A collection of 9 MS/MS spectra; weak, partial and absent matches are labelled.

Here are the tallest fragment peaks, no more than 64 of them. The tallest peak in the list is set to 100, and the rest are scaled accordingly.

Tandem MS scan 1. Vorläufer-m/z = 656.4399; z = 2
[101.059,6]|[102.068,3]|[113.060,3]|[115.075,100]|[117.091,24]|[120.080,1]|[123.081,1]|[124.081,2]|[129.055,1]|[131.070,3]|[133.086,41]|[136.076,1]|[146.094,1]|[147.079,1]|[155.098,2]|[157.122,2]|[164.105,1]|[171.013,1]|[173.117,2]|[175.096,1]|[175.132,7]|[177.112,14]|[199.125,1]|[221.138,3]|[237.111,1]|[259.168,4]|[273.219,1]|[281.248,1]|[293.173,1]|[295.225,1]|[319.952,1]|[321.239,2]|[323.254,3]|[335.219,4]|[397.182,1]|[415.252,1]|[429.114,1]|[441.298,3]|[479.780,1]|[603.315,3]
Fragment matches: none
Possible peptides: no confident match

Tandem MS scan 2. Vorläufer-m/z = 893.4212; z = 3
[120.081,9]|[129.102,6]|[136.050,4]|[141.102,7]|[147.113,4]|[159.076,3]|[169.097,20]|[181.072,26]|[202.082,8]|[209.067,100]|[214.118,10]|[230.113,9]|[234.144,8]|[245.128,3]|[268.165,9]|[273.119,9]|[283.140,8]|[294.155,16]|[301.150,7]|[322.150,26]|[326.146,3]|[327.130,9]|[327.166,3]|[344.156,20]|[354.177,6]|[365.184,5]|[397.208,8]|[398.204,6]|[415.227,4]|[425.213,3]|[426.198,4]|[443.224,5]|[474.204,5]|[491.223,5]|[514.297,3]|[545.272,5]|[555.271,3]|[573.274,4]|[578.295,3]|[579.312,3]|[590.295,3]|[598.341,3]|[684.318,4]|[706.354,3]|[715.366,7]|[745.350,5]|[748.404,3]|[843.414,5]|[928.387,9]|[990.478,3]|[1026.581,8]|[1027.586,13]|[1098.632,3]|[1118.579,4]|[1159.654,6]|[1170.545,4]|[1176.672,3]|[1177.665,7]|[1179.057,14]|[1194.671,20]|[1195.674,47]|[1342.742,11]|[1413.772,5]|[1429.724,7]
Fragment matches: none
Possible peptides: unidentified

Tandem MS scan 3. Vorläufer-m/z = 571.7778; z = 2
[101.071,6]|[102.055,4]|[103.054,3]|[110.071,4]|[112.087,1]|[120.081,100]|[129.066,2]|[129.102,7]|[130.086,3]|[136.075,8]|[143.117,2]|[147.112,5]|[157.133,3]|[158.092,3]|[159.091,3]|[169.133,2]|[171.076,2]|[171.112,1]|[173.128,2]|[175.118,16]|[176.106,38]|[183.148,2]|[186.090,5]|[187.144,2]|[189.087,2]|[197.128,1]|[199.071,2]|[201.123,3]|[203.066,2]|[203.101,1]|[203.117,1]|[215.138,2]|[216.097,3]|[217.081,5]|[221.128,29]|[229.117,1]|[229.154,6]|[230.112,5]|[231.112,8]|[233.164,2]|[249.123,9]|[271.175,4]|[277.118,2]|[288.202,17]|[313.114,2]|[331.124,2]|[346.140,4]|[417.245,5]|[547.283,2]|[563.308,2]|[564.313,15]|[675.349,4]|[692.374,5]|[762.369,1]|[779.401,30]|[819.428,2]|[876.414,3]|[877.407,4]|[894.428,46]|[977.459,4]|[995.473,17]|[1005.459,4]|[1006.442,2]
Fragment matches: none
Possible peptides: unassigned

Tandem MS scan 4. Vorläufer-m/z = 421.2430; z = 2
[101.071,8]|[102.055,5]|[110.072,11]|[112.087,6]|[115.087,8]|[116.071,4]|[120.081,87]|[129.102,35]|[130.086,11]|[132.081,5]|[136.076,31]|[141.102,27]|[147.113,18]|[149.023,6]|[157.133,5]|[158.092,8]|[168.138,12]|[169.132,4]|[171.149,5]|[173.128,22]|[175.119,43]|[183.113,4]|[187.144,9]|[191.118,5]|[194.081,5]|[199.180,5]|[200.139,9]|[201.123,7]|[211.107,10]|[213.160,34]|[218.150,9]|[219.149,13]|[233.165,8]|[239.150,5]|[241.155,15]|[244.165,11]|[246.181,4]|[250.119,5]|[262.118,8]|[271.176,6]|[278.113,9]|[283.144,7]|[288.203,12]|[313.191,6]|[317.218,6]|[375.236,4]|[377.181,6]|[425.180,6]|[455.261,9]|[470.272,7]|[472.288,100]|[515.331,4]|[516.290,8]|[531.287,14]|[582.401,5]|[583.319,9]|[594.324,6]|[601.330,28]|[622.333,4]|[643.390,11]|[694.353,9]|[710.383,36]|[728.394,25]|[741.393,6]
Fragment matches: none
Possible peptides: no confident match

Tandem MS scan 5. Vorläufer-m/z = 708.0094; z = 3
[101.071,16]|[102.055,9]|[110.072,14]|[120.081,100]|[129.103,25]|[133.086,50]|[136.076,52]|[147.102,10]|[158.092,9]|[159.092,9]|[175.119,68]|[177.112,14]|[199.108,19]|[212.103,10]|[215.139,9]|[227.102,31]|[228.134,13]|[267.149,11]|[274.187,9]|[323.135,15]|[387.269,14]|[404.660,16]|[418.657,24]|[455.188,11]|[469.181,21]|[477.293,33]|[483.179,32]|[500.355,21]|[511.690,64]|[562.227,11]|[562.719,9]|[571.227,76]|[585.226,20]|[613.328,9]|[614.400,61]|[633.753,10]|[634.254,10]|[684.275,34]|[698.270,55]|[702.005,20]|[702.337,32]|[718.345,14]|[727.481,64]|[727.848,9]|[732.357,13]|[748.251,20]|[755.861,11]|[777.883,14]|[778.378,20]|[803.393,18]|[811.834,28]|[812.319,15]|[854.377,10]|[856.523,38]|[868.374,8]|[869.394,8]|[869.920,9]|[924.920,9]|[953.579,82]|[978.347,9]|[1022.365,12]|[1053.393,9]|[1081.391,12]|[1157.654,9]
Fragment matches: none
Possible peptides: no reliable match

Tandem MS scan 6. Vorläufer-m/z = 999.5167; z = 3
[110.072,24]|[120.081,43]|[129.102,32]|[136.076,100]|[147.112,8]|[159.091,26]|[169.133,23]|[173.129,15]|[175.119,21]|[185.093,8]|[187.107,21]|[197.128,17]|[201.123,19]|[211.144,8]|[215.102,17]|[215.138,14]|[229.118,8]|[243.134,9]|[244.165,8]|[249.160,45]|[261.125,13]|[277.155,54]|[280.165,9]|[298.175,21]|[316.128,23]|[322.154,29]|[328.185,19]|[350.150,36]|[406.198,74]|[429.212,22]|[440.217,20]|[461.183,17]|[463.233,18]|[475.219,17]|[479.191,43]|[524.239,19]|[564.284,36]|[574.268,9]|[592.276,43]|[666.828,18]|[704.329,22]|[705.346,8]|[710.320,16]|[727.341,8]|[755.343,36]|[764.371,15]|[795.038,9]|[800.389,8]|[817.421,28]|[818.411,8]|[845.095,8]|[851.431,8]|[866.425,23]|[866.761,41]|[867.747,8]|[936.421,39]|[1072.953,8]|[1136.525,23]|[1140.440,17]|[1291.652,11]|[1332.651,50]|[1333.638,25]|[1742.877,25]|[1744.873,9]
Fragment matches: none
Possible peptides: unassigned

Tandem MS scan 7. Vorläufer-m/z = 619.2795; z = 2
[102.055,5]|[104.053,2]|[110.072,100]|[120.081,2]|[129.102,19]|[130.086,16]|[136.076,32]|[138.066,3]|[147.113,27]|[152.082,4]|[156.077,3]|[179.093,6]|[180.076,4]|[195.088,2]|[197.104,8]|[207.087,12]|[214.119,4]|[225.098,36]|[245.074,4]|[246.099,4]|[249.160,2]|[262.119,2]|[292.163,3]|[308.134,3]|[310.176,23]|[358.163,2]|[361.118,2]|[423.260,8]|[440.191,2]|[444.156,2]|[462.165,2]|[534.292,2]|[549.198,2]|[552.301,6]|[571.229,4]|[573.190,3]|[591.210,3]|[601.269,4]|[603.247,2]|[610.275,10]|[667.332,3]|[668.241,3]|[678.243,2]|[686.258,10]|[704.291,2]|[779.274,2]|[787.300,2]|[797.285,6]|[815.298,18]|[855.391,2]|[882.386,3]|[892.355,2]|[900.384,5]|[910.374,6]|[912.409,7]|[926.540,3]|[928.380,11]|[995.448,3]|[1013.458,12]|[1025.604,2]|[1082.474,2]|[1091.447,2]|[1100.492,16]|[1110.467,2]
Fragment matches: none
Possible peptides: no peptide assigned

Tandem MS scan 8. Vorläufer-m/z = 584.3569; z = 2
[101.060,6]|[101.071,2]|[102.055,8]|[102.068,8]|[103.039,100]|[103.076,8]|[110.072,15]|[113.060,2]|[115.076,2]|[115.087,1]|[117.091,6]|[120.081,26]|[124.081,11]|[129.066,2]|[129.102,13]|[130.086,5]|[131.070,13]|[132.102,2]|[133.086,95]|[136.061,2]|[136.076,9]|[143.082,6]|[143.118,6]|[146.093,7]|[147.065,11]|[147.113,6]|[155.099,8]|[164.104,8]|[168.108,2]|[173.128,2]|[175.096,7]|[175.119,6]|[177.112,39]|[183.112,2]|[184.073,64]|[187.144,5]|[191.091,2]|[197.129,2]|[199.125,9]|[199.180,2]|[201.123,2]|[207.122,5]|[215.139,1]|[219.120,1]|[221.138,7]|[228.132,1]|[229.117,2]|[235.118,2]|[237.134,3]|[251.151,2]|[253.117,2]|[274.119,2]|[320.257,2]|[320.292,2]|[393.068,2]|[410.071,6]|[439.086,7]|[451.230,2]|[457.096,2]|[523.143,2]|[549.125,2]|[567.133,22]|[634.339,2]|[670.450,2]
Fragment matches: none
Possible peptides: unassigned

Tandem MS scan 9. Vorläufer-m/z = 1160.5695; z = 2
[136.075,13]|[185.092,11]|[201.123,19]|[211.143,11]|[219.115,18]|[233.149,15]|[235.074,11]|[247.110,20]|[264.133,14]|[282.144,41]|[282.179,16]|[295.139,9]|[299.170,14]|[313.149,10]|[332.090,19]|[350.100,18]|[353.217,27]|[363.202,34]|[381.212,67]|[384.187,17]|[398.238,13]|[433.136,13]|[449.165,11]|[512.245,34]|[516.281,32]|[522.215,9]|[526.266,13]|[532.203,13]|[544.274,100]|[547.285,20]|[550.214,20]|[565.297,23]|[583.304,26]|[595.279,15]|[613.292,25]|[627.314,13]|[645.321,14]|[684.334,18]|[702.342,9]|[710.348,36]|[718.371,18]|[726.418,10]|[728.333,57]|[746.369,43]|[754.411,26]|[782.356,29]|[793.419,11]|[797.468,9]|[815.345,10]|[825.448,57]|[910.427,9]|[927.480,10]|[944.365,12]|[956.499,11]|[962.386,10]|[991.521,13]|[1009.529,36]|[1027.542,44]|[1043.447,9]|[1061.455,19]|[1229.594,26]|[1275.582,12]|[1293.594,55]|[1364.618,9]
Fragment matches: none
Possible peptides: unassigned

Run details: Sample organism: Drosophila melanogaster. Peptides were produced with trypsin as the protease. Spectra were acquired by HCD fragmentation; the instrument was Q Exactive.